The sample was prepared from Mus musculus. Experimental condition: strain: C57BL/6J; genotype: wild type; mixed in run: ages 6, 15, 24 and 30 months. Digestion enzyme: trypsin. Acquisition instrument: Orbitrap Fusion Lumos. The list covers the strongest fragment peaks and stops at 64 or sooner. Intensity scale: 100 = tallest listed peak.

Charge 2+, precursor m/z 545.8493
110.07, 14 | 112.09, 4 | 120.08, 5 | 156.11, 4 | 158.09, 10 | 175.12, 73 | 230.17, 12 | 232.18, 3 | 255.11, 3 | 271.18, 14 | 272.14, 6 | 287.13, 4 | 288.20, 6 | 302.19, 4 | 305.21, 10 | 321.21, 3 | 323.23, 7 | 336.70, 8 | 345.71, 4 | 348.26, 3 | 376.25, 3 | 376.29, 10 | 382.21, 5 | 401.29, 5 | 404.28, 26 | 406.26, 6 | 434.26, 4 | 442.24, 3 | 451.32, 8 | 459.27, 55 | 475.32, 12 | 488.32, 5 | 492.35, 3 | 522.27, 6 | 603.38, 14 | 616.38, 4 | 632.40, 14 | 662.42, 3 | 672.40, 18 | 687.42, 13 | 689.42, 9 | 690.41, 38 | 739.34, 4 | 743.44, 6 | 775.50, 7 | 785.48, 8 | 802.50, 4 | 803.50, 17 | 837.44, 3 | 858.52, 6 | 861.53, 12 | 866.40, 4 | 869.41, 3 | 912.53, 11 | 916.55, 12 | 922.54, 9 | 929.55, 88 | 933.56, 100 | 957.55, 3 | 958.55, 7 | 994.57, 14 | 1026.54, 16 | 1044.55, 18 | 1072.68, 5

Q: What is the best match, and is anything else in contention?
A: (tmtpro)-VAQSILR [confident, 99%]

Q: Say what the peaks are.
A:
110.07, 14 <none> | 112.09, 4 <imm. R-NH3> | 120.08, 5 <none> | 156.11, 4 <none> | 158.09, 10 <y1-NH3> | 175.12, 73 <y1> | 230.17, 12 <none> | 232.18, 3 <none> | 255.11, 3 <none> | 271.18, 14 <y2-NH3> | 272.14, 6 <none> | 287.13, 4 <internal AQS> | 288.20, 6 <y2> | 302.19, 4 <none> | 305.21, 10 <cleaved tag> | 321.21, 3 <none> | 323.23, 7 <none> | 336.70, 8 <none> | 345.71, 4 <none> | 348.26, 3 <none> | 376.25, 3 <none> | 376.29, 10 <a1> | 382.21, 5 <none> | 401.29, 5 <y3> | 404.28, 26 <b1> | 406.26, 6 <none> | 434.26, 4 <none> | 442.24, 3 <none> | 451.32, 8 <none> | 459.27, 55 <none> | 475.32, 12 <b2> | 488.32, 5 <y4> | 492.35, 3 <none> | 522.27, 6 <none> | 603.38, 14 <b3> | 616.38, 4 <y5> | 632.40, 14 <none> | 662.42, 3 <a4> | 672.40, 18 <b4-H2O> | 687.42, 13 <y6> | 689.42, 9 <none> | 690.41, 38 <b4> | 739.34, 4 <none> | 743.44, 6 <none> | 775.50, 7 <a5> | 785.48, 8 <b5-H2O> | 802.50, 4 <none> | 803.50, 17 <b5> | 837.44, 3 <none> | 858.52, 6 <none> | 861.53, 12 <none> | 866.40, 4 <none> | 869.41, 3 <none> | 912.53, 11 <none> | 916.55, 12 <none> | 922.54, 9 <none> | 929.55, 88 <none> | 933.56, 100 <none> | 957.55, 3 <none> | 958.55, 7 <none> | 994.57, 14 <none> | 1026.54, 16 <none> | 1044.55, 18 <none> | 1072.68, 5 <none>